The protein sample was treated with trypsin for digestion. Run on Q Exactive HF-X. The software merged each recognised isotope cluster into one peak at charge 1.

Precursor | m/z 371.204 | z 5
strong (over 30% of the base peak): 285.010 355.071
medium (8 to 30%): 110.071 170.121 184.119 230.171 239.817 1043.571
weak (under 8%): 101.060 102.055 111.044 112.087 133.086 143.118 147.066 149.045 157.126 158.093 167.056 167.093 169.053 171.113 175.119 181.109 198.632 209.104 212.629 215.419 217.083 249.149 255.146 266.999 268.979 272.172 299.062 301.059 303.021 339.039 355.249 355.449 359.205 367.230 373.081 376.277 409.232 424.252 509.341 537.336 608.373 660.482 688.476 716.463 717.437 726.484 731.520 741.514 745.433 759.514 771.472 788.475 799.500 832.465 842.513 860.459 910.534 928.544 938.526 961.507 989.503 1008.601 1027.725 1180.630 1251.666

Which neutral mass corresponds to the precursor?
It comes to 1850.984 Da, via (m/z − 1.00728) × 5.

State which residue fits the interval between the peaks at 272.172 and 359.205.
The interval measures 87.033 and matches serine (S), residue mass 87.032.

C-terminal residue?
Arginine (R)

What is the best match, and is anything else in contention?
(+229.16)-HGLAHDEM(+15.99)K(+229.16)SPR
Confidence: 0.99
Runners-up: none close

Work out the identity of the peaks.
immonium E 102.055, immonium H 110.071, immonium R-NH3 112.087, y1-NH3 158.093, y1 175.119, b1^2+ 184.119, b2^2+ 212.629, whole tag 230.171, b5^3+ 249.149, y2-NH3 255.146, y2 272.172, y3 359.205, b1 367.230, b2 424.252, a3 509.341, b3 537.336, b4 608.373, y4 716.463, a5 717.437, b5 745.433, y5-CH4SO 799.500, a6 832.465, b6 860.459, y6-CH4SO 928.544, a7 961.507, b7 989.503, y7-CH4SO 1043.571, y8-CH4SO 1180.630, y9-CH4SO 1251.666

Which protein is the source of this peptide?
Thyroid hormone receptor-associated protein 3 (THRAP3, Q9Y2W1), residues 689 to 700.

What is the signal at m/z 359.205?
Peak at m/z 359.205, assigned y3: the last 3 residues (SPR), charge 1+.

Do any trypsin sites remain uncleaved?
Missed sites: 1, after K9.

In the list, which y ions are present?
y1, y2, y3 and y4.